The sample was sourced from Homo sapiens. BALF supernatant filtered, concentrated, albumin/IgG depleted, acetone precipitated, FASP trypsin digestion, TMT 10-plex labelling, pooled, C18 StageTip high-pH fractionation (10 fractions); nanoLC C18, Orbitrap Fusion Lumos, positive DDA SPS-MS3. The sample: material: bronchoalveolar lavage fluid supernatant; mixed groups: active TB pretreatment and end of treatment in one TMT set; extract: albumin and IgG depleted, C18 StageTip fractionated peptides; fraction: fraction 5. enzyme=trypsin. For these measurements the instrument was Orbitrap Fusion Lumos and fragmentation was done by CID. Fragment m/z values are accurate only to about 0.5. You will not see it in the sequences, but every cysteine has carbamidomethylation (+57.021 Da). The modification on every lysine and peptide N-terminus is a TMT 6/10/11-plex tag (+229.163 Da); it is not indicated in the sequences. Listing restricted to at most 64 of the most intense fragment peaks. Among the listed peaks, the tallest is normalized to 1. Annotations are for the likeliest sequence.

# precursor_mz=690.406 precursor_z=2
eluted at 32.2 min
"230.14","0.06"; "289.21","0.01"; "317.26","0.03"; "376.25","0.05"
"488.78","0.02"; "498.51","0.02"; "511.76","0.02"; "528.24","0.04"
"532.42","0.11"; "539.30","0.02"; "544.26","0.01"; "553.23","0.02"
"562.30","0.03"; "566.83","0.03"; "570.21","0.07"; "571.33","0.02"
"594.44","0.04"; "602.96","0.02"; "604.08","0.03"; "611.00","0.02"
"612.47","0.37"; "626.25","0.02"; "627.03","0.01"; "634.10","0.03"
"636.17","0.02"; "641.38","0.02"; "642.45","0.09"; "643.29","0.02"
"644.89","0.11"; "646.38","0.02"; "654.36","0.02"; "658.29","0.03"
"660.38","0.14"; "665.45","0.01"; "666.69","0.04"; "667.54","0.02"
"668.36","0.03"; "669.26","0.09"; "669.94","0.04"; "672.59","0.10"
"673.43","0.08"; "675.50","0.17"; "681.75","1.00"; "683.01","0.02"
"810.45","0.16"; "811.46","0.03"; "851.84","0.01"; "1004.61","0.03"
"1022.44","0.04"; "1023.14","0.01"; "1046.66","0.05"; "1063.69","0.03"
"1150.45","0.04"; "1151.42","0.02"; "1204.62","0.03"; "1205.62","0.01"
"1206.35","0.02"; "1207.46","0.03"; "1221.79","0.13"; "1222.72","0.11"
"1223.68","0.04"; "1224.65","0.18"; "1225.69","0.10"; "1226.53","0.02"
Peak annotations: 376.25 = y1 | 539.30 = y2 | 626.25 = y3 | 810.45 = y5 | 1063.69 = y7 | 532.42 = y7^2+ | 317.26 = b1 | 570.21 = b3 | 1004.61 = b7 | 1046.66 = y7-NH3 | 553.23 = b3-NH3 | 681.75 = p-H2O^2+ | 571.33 = b3 isotope | 811.46 = y5 isotope
Best candidate: SPRPSSYK
Match probability: 0.95
Modifications: only the fixed ones
Explained intensity: 39%
Bond coverage: 5 of 7
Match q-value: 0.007
From protein: Plasminogen (PLG, P00747)
Neutral mass: 1378.797 Da